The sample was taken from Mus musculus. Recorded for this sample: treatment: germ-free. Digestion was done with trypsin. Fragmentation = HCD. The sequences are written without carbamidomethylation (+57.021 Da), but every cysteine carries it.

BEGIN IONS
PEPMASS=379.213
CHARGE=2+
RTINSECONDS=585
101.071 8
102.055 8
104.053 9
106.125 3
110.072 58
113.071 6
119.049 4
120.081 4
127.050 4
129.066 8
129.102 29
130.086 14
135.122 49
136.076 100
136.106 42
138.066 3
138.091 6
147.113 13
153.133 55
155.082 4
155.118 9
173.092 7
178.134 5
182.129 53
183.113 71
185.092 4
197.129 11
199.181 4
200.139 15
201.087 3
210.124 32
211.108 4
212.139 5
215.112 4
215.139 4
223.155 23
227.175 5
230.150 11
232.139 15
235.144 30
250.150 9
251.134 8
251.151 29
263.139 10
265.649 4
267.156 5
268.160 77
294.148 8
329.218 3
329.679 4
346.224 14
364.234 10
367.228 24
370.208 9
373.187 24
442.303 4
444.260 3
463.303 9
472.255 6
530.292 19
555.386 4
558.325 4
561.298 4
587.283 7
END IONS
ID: no peptide assigned